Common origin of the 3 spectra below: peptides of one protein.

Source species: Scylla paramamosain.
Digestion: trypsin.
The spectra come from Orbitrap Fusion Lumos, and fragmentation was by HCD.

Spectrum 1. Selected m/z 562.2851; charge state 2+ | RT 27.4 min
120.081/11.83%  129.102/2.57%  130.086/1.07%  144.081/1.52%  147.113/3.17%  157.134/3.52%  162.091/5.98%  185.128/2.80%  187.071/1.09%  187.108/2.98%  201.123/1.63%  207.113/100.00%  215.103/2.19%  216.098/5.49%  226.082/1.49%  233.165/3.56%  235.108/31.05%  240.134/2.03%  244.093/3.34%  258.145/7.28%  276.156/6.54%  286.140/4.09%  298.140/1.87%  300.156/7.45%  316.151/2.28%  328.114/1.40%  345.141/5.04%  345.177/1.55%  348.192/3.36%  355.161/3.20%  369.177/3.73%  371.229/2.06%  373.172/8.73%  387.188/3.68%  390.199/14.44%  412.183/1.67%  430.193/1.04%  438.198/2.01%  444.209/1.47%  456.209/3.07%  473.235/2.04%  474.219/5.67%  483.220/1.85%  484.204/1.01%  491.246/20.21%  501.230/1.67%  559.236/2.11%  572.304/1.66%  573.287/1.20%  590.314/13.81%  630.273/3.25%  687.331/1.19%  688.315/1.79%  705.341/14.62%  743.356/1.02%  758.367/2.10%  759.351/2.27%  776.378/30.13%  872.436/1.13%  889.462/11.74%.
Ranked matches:
* SFIADVTNEK [0.99]
Fragment ions: 207.113 a2, 235.108 b2, 776.378 y7, 491.246 y4, 705.341 y6, 390.199 y3, 590.314 y5, 120.081 imm(F), 889.462 y8, 373.172 y3-NH3, 300.156 internal-IAD, 258.145 y2-H2O, 276.156 y2, 474.219 y4-NH3, 216.098 internal-TN, 345.141 internal-TNE, 286.140 internal-ADV, 387.188 internal-ADVT, 157.134 internal-IA-CO, 348.192 b3, 244.093 internal-NE, 147.113 y1, 187.108 internal-DV-CO, 185.128 internal-IA, 129.102 y1-H2O, 316.151 internal-DVT, 759.351 y7-NH3, 215.103 internal-DV, 758.367 y7-H2O, 473.235 y4-H2O, 298.140 internal-DVT-H2O, 688.315 y6-NH3, 572.304 y5-H2O, 201.123 internal-VT, 226.082 internal-NE-H2O, 444.209 internal-VTNE, 573.287 y5-NH3, 687.331 y6-H2O, 872.436 y8-NH3, 187.071 internal-AD, 130.086 y1-NH3, 430.193 internal-DVTN

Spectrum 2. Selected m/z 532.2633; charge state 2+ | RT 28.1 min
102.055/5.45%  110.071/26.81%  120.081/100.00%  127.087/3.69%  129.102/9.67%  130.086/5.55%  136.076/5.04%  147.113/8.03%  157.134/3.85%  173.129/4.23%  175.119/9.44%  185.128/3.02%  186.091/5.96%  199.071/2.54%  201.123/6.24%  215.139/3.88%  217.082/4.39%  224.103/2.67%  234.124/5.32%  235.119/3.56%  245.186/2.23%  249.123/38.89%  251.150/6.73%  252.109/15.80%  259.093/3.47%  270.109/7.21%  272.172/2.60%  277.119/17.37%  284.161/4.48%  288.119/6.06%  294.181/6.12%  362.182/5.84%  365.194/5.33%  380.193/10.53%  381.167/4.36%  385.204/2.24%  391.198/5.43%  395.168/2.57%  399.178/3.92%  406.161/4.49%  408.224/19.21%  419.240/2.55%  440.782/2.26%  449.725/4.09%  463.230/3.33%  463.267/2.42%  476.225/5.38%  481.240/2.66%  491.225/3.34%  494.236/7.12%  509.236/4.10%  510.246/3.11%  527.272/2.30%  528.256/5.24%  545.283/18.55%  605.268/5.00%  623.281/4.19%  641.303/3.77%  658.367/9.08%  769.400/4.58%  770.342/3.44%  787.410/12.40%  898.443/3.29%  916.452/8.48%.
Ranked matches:
* FEELHNFK [0.99]
Fragment ions: 120.081 imm(F), 249.123 a2, 110.071 imm(H), 408.224 y3, 545.283 y4, 277.119 b2, 252.109 internal-HN, 787.410 y6, 380.193 internal-ELH, 129.102 y1-H2O, 658.367 y5, 916.452 y7, 147.113 y1, 494.236 internal-ELHN, 251.150 internal-LH, 294.181 y2, 362.182 internal-ELH-H2O, 130.086 y1-NH3, 102.055 imm(E), 391.198 y3-NH3, 365.194 internal-LHN, 528.256 y4-NH3, 769.400 y6-H2O, 406.161 b3, 509.236 internal-EELH, 449.725 y7-H2O++, 399.178 internal-HNF, 259.093 internal-EE, 770.342 b6, 898.443 y7-H2O, 527.272 y4-H2O, 385.204 y6-H2O++

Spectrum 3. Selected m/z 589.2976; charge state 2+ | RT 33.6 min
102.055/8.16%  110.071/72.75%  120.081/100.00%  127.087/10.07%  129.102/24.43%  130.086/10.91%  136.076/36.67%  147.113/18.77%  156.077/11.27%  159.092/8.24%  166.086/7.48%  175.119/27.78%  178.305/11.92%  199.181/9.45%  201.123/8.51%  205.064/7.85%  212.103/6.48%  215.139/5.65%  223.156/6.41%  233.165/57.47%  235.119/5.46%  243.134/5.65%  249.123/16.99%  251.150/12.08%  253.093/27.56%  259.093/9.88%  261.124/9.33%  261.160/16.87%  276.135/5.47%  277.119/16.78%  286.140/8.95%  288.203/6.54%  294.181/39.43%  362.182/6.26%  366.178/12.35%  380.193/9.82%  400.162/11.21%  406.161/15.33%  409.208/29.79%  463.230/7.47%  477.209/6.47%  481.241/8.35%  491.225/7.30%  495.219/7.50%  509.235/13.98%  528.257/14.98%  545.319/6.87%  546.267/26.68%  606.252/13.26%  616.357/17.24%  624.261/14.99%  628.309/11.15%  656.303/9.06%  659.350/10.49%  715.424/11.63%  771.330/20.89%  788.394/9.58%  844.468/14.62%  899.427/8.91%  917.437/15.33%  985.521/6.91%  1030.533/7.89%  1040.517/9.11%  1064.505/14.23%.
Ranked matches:
* IFEELHN[+0.9840]FK [0.99]
Fragment ions: 120.081 imm(F), 110.071 imm(H), 233.165 a2, 294.181 y2, 409.208 y3, 253.093 internal-HN[+0.9840], 546.267 y4, 129.102 y1-H2O, 147.113 y1, 249.123 internal-FE-CO, 261.160 b2, 277.119 internal-FE, 406.161 internal-FEE, 917.437 y7, 528.257 y4-H2O, 1064.505 y8, 509.235 internal-EELH, 366.178 internal-LHN[+0.9840], 251.150 internal-LH, 400.162 internal-HN[+0.9840]F, 130.086 y1-NH3, 659.350 y5, 259.093 internal-EE, 380.193 internal-ELH, 788.394 y6, 899.427 y7-H2O, 102.055 imm(E), 495.219 internal-ELHN[+0.9840], 223.156 internal-LH-CO, 362.182 internal-ELH-H2O, 215.139 internal-EL-CO, 243.134 internal-EL

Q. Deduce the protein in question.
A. Tyrosinase copper-binding domain-containing protein (O3P69_015327, A0AAW0T6A2).

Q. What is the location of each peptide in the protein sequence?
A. SFIADVTNEK (484-493), IFEELHNFK (656-664), FEELHNFK (657-664).

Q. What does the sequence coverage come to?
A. Coverage = 19/674 residues = 3%.